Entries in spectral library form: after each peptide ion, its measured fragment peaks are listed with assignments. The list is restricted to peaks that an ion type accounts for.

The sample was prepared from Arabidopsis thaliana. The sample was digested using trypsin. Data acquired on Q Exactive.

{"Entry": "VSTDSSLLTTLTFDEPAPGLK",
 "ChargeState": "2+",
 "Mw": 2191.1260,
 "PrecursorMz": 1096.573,
 "mz_array": [414.272,582.361,1389.733,1074.551,1502.815,711.406,1288.683,973.502,693.390,1187.636,826.429,268.167,270.144,155.082,304.115,286.105,385.172,403.186,672.314,485.311,317.216,436.255,169.097,187.108,201.123,559.236,217.083],
 "intensity_array": [1.00,0.58,0.25,0.22,0.17,0.17,0.14,0.13,0.13,0.10,0.10,0.09,0.08,0.07,0.07,0.07,0.05,0.05,0.05,0.04,0.03,0.03,0.03,0.03,0.02,0.01,0.01],
 "ion": ["y4","y6","y13","y10","y14","y7","y12","y9","y7-H2O","y11","y8","internal PGL","b3-H2O","internal PG","internal STD","internal STD-H2O","b4-H2O","b4","b7-H2O","y5","y3","internal PAPGL","b2-H2O","b2","internal SL","b6-H2O","internal TD"]}
Confidence: confident, 99%

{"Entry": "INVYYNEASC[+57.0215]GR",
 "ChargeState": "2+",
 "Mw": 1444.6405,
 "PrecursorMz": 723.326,
 "mz_array": [228.134,1119.450,956.387,136.076,793.325,550.240,1218.515,327.202,175.119,186.124,211.107,479.203,679.281,214.118,200.139,377.180,235.144,375.143,244.092,263.138,232.140,112.087,1102.423,939.360,392.171],
 "intensity_array": [1.00,0.48,0.44,0.32,0.29,0.22,0.19,0.18,0.16,0.12,0.12,0.09,0.09,0.09,0.07,0.05,0.04,0.03,0.02,0.02,0.02,0.02,0.02,0.01,0.01],
 "ion": ["b2","y9","y8","immonium Y","y7","y5","y10","b3","y1","internal NV-CO","b2-NH3","y4","y6","internal NV","a2","internal NVY","internal VY-CO","y3-NH3","internal NE","internal VY","y2","immonium R-NH3","y9-NH3","y8-NH3","y3"]}
Confidence: confident, 99%